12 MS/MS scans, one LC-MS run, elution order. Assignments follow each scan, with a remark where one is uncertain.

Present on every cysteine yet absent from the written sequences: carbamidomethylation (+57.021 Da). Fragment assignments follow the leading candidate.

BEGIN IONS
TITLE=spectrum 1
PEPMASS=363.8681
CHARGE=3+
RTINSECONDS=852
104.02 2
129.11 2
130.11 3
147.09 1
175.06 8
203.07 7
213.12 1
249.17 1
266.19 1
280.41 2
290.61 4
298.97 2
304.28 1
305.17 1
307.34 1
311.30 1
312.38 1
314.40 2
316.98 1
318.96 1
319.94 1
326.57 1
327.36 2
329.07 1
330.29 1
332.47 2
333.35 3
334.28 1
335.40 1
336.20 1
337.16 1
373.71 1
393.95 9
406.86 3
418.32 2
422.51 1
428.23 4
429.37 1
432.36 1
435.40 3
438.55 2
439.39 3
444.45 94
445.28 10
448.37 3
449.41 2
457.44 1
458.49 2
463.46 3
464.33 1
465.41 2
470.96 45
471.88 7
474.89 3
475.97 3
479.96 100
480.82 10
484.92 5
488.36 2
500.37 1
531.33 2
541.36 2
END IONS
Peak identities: y5 = 531.33 | y7^2 = 393.95 | y8^2 = 444.45 | y9^2 = 479.96 | b2 = 203.07 | b8^2 = 406.86 | y1-17 = 130.11 | y9-18^2 = 470.96 | a2 = 175.06
Peptide matches:
  MATVRPGVMK - very strong

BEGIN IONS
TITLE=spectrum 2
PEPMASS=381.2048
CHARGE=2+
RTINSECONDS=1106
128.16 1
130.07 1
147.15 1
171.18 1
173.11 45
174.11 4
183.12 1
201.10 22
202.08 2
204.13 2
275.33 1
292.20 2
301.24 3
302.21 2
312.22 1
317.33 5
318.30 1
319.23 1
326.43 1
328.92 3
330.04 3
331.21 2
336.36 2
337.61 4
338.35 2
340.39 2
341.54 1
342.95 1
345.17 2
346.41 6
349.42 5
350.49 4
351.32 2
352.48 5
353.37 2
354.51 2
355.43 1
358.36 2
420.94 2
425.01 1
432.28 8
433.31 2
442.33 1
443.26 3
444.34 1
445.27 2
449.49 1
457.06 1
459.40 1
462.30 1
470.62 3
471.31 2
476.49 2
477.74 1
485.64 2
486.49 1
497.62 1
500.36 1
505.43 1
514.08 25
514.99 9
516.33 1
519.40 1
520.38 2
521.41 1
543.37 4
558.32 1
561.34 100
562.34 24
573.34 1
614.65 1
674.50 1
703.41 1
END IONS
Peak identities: y2 = 204.13 | y4 = 432.28 | y5 = 561.34 | b2 = 201.10 | b3 = 330.04 | b4 = 443.26 | y3-18 = 301.24 | y5-18 = 543.37 | a2 = 173.11 | y4+i = 433.31 | y5+i = 562.34
Peptide matches:
  SLEIDGK - moderate
  SLEDIGK - very weak
  TVELDGK - very weak
The fragments do not clearly separate these candidates.

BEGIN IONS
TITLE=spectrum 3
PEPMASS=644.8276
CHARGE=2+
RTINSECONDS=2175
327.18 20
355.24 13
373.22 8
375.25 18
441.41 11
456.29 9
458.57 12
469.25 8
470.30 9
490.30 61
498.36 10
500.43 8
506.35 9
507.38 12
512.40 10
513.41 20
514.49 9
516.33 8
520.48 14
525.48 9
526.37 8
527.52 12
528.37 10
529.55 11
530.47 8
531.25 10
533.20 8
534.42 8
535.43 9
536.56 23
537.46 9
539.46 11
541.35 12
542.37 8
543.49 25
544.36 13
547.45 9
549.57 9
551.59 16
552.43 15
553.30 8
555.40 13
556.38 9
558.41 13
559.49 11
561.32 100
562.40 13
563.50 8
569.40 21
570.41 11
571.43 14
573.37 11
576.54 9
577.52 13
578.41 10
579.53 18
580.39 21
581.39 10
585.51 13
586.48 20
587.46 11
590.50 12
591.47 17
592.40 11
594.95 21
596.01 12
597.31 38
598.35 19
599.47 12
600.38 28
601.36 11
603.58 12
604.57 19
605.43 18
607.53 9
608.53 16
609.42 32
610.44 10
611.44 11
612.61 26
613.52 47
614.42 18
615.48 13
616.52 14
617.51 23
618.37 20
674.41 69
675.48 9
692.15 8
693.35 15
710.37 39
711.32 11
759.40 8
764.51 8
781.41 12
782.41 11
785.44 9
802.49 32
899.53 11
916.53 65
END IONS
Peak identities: y3 = 375.25 | y4 = 490.30 | y5 = 561.32 | y6 = 674.41 | y7 = 802.49 | y8 = 916.53 | b4 = 373.22 | b5-18 = 469.25 | b6-18 = 597.31 | b7-18 = 710.37 | b8-18 = 781.41 | y5+i = 562.40 | b6-18+i = 598.35 | y6+i = 675.48
Peptide matches:
  ESGVNQLADTVR - very strong

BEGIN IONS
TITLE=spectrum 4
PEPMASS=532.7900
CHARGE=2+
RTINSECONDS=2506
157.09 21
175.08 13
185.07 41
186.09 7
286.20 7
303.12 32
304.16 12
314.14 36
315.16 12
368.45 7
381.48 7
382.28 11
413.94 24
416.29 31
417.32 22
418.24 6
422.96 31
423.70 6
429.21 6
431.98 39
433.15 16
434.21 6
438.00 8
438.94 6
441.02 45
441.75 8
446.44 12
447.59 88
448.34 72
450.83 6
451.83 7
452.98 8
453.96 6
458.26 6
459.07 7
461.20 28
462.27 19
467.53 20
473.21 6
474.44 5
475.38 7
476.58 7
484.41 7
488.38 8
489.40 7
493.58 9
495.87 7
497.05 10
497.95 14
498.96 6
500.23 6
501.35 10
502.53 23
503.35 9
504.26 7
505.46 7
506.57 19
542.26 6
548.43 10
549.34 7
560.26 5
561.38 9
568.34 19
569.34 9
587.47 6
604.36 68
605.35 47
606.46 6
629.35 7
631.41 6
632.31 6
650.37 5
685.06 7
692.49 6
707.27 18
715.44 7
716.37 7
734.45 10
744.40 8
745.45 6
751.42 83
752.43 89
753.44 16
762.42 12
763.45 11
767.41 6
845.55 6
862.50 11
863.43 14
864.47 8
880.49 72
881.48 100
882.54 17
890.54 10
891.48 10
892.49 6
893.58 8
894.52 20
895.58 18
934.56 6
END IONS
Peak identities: y1 = 175.08 | y2 = 303.12 | y3 = 416.29 | y5 = 604.36 | y6 = 751.42 | y7 = 880.49 | y7^2 = 441.02 | b2 = 185.07 | b3 = 314.14 | b4 = 461.20 | b7 = 762.42 | b8 = 890.54 | y4-17 = 500.23 | y7-17 = 863.43 | b7-18 = 744.40 | a2 or y1-18 = 157.09 | a8 or y7-18 = 862.50 | y7-17+i = 864.47
Peptide matches:
  AIEFSTLQR - very strong

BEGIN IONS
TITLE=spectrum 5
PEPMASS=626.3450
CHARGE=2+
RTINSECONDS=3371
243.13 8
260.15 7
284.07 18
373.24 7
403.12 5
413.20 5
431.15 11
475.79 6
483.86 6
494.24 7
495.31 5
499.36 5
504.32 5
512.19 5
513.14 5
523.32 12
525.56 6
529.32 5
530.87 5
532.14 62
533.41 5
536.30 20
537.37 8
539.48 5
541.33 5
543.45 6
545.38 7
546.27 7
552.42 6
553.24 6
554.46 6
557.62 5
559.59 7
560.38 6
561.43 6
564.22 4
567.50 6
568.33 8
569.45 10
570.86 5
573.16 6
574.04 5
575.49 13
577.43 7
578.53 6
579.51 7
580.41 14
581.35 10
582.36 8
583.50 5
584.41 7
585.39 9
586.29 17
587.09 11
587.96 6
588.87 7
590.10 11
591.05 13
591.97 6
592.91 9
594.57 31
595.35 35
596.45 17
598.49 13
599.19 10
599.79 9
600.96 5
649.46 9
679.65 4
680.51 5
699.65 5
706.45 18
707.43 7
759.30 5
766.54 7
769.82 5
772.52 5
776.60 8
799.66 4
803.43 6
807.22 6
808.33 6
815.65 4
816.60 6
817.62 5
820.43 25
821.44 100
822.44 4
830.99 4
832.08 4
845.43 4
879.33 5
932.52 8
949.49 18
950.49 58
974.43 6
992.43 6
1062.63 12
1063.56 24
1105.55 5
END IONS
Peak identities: y2 = 260.15 | y3 = 373.24 | y4 = 536.30 | y5 = 649.46 | y6 = 706.45 | y7 = 821.44 | y8 = 950.49 | y9 = 1063.56 | y9^2 = 532.14 | b4 = 431.15 | b8 = 879.33 | b9 = 992.43 | b10 = 1105.55 | y2-17 = 243.13 | y8-18 = 932.52 | y9-18^2 = 523.32 | b3-18 = 284.07 | b4-18 = 413.20 | b6-17 = 586.29 | b9-18 = 974.43 | y4+i = 537.37 | y6+i = 707.43 | y7+i = 822.44
Peptide matches:
  TSLEN[+0.9840]GLYIIK - very strong

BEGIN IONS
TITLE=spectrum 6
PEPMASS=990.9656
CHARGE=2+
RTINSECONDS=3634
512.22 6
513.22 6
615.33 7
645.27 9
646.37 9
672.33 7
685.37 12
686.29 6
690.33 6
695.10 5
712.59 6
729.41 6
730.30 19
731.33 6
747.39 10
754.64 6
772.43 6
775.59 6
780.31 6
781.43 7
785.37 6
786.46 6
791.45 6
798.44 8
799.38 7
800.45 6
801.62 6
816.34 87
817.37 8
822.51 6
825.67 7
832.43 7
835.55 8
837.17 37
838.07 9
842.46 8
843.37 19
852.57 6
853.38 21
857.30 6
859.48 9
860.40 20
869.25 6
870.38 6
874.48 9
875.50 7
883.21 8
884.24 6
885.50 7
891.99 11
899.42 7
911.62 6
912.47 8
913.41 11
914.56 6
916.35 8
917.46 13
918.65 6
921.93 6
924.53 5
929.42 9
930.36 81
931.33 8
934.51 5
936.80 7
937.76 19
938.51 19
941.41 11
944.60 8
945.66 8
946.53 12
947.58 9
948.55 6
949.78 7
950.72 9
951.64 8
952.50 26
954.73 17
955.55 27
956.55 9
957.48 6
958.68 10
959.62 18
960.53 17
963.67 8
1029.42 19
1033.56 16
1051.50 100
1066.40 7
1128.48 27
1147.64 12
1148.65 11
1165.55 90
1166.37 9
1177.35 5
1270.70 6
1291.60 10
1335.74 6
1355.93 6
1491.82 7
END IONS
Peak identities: y7 = 816.34 | y8 = 930.36 | y9 = 1029.42 | y10 = 1128.48 | y11 = 1291.60 | b7 = 690.33 | b8 = 853.38 | b9 = 952.50 | b10 = 1051.50 | b11 = 1165.55 | b14 = 1491.82 | y8-17 = 913.41 | b7-18 = 672.33 | b9-18 = 934.51 | b10-18 = 1033.56 | b11-18 = 1147.64 | y7+i = 817.37 | y8-17+i = 914.56 | y8+i = 931.33 | b11+i = 1166.37
Peptide matches:
  VPAGTTYYVVNPDNDENL - strong

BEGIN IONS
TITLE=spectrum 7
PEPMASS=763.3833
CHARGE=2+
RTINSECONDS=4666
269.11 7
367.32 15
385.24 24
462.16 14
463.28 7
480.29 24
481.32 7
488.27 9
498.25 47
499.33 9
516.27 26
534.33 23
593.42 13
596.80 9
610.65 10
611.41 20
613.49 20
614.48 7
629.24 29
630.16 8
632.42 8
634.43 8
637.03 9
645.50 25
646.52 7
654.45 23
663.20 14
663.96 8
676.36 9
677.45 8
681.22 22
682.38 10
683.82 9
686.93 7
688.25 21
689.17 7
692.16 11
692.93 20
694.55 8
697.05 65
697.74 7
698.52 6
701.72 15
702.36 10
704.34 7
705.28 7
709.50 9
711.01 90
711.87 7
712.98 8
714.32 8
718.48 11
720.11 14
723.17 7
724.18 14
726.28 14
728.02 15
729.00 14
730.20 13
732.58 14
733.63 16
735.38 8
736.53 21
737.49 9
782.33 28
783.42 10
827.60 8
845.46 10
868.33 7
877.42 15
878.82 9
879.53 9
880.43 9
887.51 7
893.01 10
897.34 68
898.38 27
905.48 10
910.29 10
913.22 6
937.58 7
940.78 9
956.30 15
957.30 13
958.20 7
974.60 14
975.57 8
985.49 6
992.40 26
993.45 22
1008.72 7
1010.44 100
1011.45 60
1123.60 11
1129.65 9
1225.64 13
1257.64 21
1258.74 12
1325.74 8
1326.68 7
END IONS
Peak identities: y2 = 269.11 | y4 = 534.33 | y5 = 681.22 | y6 = 782.33 | y7 = 897.34 | y8 = 1010.44 | y9 = 1123.60 | y11 = 1325.74 | b5 = 516.27 | b8 = 845.46 | b10 = 1129.65 | b11 = 1257.64 | b4-18 = 385.24 | b5-18 = 498.25 | b6-18 = 611.41 | b7-18 = 726.28 | a5 = 488.27 | b12^2 or y12-18^2 = 711.01 | y8-18 or b9 = 992.40 | b5-18+i = 499.33 | y5+i = 682.38 | y6+i = 783.42 | y7+i = 898.38 | y8+i = 1011.45 | b11+i = 1258.74 | y11+i = 1326.68
Peptide matches:
  SITTIIDTFHQYS - very strong

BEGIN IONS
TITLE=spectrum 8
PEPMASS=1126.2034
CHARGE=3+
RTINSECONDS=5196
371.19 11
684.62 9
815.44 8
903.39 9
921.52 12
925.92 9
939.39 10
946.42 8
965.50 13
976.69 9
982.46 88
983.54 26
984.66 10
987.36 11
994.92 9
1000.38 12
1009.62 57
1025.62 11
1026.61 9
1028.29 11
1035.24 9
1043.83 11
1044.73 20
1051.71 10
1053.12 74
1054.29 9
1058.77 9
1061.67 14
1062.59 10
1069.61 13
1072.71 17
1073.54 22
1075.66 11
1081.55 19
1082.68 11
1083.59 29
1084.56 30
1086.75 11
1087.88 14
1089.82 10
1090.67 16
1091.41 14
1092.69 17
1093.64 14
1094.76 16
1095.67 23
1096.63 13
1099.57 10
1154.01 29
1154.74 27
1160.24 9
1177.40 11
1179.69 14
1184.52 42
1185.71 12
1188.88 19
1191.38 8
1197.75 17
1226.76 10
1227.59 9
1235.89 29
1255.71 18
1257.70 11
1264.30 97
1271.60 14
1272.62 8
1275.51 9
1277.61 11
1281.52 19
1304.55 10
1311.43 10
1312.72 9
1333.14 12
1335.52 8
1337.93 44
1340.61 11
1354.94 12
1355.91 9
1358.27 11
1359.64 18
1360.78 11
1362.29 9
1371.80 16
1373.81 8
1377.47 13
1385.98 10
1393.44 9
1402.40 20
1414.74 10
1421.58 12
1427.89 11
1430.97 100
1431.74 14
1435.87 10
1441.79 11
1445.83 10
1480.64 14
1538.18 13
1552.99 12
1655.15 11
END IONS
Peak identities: y3 = 371.19 | y9 = 982.46 | y10 = 1083.59 | y11 = 1184.52 | y13 = 1441.79 | y16^2 = 903.39 | y18^2 = 1009.62 | y19^2 = 1053.12 | y21^2 = 1154.01 | y22^2 = 1235.89 | y23^2 = 1264.30 | y24^2 = 1337.93 | y25^2 = 1402.40 | y26^2 = 1430.97 | b12 = 1271.60 | b22^2 = 1197.75 | b27^2 = 1445.83 | b29^2 = 1552.99 | y9-17 = 965.50 | y9+i = 983.54 | y11+i = 1185.71 | b12+i = 1272.62
Peptide matches:
  GLMDVGEFGYAMSPDLHNAWTTPGQITDVPR picked at isotope +1 - very strong

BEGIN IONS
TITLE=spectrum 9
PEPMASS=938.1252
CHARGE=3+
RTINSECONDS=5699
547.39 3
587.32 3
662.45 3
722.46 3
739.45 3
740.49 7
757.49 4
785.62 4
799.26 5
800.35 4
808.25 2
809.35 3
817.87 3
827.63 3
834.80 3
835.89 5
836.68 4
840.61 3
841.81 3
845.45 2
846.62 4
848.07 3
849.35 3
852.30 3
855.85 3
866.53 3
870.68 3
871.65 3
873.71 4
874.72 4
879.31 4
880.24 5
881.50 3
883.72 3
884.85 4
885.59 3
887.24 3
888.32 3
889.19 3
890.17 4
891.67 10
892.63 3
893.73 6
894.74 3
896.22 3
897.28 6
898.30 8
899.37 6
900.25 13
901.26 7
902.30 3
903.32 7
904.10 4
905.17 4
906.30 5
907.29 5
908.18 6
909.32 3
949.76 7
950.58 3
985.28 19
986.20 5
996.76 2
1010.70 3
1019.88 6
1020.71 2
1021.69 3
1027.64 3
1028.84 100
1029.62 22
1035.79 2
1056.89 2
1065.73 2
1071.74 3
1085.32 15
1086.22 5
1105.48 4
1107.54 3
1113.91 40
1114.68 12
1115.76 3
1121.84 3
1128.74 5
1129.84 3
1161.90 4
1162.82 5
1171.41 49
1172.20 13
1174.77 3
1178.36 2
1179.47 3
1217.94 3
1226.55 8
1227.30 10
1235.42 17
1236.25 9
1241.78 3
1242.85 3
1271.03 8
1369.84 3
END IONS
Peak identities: y4 = 547.39 | y16^2 = 900.25 | y18^2 = 985.28 | y19^2 = 1028.84 | y20^2 = 1085.32 | y21^2 = 1113.91 | y22^2 = 1171.41 | y23^2 = 1235.42 | b6 = 587.32 | b8 = 757.49 | y7 or b10-17 = 898.30
Peptide matches:
  SANAQDGISAVQTAEGALTEVHDMLQR - very strong

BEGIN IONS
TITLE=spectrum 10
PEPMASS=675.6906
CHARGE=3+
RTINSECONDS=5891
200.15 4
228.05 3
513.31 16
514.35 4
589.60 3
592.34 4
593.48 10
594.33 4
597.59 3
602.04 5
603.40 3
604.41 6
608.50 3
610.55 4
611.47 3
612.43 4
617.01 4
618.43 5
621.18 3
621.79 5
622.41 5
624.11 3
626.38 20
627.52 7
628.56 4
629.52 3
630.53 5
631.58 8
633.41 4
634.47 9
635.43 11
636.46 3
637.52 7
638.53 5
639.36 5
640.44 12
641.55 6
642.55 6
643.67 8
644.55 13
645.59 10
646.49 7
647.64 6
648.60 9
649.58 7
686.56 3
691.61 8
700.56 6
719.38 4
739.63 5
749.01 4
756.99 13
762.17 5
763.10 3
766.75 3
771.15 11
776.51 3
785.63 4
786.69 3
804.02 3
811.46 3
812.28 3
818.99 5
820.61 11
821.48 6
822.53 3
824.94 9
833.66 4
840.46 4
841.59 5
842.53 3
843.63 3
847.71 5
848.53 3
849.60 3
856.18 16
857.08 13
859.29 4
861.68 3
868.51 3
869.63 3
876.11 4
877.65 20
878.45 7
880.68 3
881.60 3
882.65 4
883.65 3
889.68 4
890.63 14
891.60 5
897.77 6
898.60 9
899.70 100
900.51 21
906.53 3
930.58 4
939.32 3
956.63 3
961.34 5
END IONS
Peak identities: y4 = 513.31 | y5 = 626.38 | y7 = 840.46 | y13^2 = 771.15 | y14^2 = 820.61 | y15^2 = 856.18 | y16^2 = 899.70 | b2 = 228.05 | b11^2 = 593.48 | b14^2 = 756.99 | y16-18^2 = 890.63 | b13-18^2 = 691.61 | y4+i = 514.35 | y5+i = 627.52
Peptide matches:
  NISAVYSDLAETILPQLR with a sodium ion in place of a proton (+21.982 Da); the site is not settled - strong

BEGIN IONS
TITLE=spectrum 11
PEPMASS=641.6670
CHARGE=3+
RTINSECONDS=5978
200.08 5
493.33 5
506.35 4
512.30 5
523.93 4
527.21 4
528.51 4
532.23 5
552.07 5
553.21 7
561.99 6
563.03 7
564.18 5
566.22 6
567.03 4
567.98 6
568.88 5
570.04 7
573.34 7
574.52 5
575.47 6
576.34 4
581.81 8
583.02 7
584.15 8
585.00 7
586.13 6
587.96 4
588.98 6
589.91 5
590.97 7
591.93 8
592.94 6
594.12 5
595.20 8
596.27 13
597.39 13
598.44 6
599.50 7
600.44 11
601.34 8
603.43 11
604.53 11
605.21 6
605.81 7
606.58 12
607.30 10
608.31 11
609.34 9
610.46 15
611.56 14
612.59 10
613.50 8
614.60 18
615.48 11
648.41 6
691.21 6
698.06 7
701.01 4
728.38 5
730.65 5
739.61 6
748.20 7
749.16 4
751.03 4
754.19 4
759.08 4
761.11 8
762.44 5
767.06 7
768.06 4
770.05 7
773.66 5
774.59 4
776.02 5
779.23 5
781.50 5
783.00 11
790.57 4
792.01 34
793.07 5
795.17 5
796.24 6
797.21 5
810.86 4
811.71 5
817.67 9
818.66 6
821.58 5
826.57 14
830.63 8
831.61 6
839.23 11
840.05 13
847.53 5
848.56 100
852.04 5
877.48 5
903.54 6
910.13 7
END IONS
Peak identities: y10^2 = 591.93 | y14^2 = 792.01 | y15^2 = 848.56 | y14-18^2 = 783.00
Peptide matches:
  NILSTIVDINGIWEGTR with a sodium ion in place of a proton (+21.982 Da); the site is not settled - strong

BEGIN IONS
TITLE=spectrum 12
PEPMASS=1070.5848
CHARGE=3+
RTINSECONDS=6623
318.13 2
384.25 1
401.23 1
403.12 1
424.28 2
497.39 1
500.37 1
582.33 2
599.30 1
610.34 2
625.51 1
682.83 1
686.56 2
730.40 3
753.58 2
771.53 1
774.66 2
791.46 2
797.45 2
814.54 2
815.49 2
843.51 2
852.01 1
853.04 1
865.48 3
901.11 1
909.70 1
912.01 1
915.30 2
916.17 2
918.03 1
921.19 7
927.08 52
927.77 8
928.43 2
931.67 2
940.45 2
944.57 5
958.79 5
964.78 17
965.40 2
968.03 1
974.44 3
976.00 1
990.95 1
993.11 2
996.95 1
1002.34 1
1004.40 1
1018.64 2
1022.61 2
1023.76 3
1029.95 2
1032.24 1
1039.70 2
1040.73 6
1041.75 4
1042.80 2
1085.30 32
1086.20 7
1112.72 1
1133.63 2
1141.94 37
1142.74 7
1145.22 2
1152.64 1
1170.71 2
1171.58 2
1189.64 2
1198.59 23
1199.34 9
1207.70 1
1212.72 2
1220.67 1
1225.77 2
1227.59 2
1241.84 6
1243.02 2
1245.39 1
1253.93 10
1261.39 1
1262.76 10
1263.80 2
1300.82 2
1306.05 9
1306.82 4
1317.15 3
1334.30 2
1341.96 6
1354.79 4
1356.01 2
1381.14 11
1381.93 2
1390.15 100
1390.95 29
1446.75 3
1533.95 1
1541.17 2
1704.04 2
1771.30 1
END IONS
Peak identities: nothing assigned
Peptide matches: not identified

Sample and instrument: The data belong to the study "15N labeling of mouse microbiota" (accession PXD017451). Conditions of this sample: organism: Mus musculus gut microbiota; material: stool; treatment: 15N-labelled diet; mixture: labelled sample plus unlabelled day 0 reference. Proteolysis: trypsin. For these measurements the instrument was LTQ Orbitrap Elite and fragmentation was done by CID. Fragment masses are of low resolution, good to about 0.5 m/z.